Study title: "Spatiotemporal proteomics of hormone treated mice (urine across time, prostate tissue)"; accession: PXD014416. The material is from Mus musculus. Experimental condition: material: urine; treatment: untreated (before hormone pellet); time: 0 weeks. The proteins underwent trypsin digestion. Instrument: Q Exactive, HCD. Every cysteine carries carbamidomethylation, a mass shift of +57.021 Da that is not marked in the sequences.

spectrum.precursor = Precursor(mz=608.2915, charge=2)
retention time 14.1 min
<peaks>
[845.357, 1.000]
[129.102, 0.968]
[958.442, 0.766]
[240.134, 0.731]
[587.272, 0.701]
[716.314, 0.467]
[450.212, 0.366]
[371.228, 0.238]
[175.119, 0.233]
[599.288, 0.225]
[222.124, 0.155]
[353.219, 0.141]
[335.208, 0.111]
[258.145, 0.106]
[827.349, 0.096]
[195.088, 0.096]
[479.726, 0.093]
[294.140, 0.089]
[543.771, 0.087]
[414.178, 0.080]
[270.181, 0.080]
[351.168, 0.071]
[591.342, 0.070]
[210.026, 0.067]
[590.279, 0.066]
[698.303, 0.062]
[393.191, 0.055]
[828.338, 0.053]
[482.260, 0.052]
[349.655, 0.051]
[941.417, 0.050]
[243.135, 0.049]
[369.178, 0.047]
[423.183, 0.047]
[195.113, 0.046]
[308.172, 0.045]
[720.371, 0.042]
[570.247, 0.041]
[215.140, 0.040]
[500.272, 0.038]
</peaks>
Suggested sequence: EKIEEHGSMR (confidence 0.99)
Molecular formula: C49H82N16O18S
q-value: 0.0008
Precursor neutral mass: 1214.568 Da
Residues the ladder does not order: S8-M9
Fragment assignments: 845.357 y7 | 958.442 y8 | 240.134 b2-18 | 587.272 y5 | 716.314 y6 | 450.212 y4 | 371.228 b3 | 175.119 y1 | 599.288 prec-18^2 | 353.219 b3-18 | 258.145 b2 | 827.349 y7-18 | 195.088 internal-HG | 479.726 y8^2 | 294.140 y5^2 | 543.771 y9^2 | 414.178 y7-18^2 | 698.303 y6-18 | 393.191 y3 | 828.338 y7-17 | 482.260 b4-18 | 349.655 y6-18^2 | 941.417 y8-17 | 243.135 internal-IE | 423.183 y7^2 | 570.247 y5-17 | 215.140 internal-IE-28 | 500.272 b4